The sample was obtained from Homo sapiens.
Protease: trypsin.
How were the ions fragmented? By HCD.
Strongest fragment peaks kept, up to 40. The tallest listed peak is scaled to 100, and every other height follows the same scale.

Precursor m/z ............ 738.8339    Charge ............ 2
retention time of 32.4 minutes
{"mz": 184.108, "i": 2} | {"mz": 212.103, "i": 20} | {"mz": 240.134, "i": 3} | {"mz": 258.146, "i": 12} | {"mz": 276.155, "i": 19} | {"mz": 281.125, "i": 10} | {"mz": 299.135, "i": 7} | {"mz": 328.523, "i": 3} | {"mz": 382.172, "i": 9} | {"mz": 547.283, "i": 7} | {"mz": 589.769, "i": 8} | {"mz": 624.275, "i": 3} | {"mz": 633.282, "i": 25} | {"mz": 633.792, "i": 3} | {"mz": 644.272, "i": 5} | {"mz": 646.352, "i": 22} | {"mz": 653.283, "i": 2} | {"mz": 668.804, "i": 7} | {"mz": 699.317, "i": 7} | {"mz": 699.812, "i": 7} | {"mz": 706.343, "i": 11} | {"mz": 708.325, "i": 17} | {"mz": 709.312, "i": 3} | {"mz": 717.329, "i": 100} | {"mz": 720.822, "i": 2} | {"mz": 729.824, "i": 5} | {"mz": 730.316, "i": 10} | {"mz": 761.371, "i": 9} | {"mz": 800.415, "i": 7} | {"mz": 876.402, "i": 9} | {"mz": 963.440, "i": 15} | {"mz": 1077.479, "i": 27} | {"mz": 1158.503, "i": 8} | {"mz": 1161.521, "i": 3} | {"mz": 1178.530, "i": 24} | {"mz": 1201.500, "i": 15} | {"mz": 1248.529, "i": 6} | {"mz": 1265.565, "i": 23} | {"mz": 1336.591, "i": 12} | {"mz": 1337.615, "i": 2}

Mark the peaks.
184.108: a2
212.103: b2
258.146: y2-H2O
276.155: y2
281.125: b3-H2O
299.135: b3
382.172: b4-H2O
547.283: y4
589.769: y10++
624.275: y11-H2O++
633.282: y11++
646.352: y5
668.804: y12++
729.824: p-H2O++
730.316: p-NH3++
761.371: y6
876.402: y7
963.440: y8
1077.479: y9
1178.530: y10
1201.500: b11
1248.529: y11-NH3
1265.565: y11
1336.591: y12

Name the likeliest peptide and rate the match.
[Carbamyl]-PASTNSDDVRDEK
Assignment confidence: 99%
Could also be: none close

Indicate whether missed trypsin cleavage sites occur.
1 missed, following R10.

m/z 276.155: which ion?
You are looking at y2 at m/z 276.155, which corresponds to the last 2 residues (EK), charge 1+.

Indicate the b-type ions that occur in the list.
b2, b3 and b11.

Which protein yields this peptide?
Glucose-6-phosphate 1-dehydrogenase (G6PD, P11413), residues 276 to 288.